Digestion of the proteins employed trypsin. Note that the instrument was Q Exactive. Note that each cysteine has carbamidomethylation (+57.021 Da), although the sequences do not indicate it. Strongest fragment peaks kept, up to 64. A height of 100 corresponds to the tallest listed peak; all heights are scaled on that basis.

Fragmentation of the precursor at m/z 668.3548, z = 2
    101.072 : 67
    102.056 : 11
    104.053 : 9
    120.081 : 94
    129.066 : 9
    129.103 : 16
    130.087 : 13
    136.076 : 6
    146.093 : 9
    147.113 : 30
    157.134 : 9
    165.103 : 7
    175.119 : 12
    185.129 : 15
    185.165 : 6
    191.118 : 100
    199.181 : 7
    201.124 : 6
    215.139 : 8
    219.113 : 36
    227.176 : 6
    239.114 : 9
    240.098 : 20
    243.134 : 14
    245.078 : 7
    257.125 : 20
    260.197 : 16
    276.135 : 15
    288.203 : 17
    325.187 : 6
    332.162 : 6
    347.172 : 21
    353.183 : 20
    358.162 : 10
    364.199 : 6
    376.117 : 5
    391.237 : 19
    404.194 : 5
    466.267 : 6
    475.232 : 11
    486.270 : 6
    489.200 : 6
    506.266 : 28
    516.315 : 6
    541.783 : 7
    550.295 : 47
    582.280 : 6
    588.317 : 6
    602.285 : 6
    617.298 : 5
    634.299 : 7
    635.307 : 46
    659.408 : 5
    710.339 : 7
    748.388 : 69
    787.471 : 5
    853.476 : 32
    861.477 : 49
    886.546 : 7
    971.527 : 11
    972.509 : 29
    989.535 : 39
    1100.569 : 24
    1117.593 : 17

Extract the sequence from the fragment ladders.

Precursor neutral mass is 1334.695 Da (m/z 668.3548, charge state 2+).

y ladder from the C-terminus, baseline water + proton = 19.018:
y1 147.113: +128.095 = K
y2 260.197: +113.084 = L/I
y3 391.237: +131.040 = M
y4 506.266: +115.029 = D
y5 635.307: +129.041 = E
y6 748.388: +113.081 = L/I
y7 861.477: +113.089 = L/I
y8 989.535: +128.058 = Q
y9 1117.593: +128.058 = Q
Taking the last y ion from MH+ leaves 218.11 = tentatively A + F, order unknown

b series read N-terminus first; origin at a proton (1.007):
b2 219.113: +218.106 = tentatively A + F, order unknown
b3 347.172: +128.059 = Q
b4 475.232: +128.060 = Q
b5 588.317: +113.085 = L/I

Together the steps give <gap 218.106>QQLLEDMLK, with each open stretch written as its mass. L is written for L/I.

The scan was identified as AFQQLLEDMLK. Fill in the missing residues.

AF accounts for the 218.106 gap (calc. 218.106).
Total: 1334.690 Da calculated, 1334.695 Da from the precursor.

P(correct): 99%
Labelled peaks: y1 (147.113); y2 (260.197); y3 (391.237); y4 (506.266); y5 (635.307); y6 (748.388); y7 (861.477); y8 (989.535); y9 (1117.593); b2 (219.113); b3 (347.172); b4 (475.232); b5 (588.317); y1-H2O (129.103); y1-NH3 (130.087); y5-H2O (617.298); y8-H2O (971.527); y8-NH3 (972.509); y8-H2O++ (486.270); y9-NH3 (1100.569); y9-H2O++ (550.295); a2 (191.118); LL-CO internal (199.181); LE-CO internal (215.139); LL internal (227.176); LE internal (243.134); ED internal (245.078); QQ internal (257.125); FQ internal (276.135); LED internal (358.162); EDM internal (376.117); FQQ internal (404.194); LEDM internal (489.200); imm Q (101.072); imm E (102.056); imm M (104.053); imm F (120.081)